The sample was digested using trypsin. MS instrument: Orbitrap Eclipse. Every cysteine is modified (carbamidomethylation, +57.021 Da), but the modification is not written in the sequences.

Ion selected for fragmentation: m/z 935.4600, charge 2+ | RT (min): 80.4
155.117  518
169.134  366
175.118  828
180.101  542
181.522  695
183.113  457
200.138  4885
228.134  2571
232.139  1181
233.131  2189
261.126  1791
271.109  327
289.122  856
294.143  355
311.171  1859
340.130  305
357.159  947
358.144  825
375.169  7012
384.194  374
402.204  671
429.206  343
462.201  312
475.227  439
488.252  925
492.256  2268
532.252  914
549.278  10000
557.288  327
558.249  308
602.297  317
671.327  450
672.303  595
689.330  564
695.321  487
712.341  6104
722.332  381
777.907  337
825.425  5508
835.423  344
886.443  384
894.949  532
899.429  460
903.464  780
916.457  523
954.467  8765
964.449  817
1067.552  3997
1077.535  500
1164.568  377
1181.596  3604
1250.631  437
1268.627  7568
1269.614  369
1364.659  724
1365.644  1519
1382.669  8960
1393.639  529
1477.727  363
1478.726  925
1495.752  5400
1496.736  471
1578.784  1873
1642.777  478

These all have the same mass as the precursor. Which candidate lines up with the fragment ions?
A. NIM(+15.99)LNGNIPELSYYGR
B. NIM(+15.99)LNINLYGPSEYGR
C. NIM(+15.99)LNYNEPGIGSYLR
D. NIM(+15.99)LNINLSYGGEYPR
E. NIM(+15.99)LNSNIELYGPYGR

Option: E; peptide: NIM(+15.99)LNSNIELYGPYGR. b and y ions matched in the spectrum: 12 for A, 10 for B, 9 for C, 9 for D and 19 for E.

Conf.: 0.99
Peak identities: 175.118: y1; 200.138: a2; 228.134: b2; 232.139: y2; 233.131: int. IM(+15.99)-CO; 261.126: int. IM(+15.99); 311.171: b3-CH4SO; 357.159: b3-H2O; 358.144: b3-NH3; 375.169: b3; 429.206: int. LNSN; 462.201: int. M(+15.99)LNS; 475.227: y4-NH3; 488.252: b4; 492.256: y4; 532.252: y5-NH3; 549.278: y5; 602.297: b5; 672.303: b6-NH3; 689.330: b6; 695.321: y6-NH3; 712.341: y6; 825.425: y7; 899.429: b8-NH3; 903.464: precursor-CH4SO^2; 916.457: b8; 954.467: y8; 1067.552: y9; 1164.568: y10-NH3; 1181.596: y10; 1268.627: y11; 1364.659: y12-H2O; 1365.644: y12-NH3; 1382.669: y12; 1478.726: y13-NH3; 1495.752: y13; 1578.784: y14-CH4SO; 1642.777: y14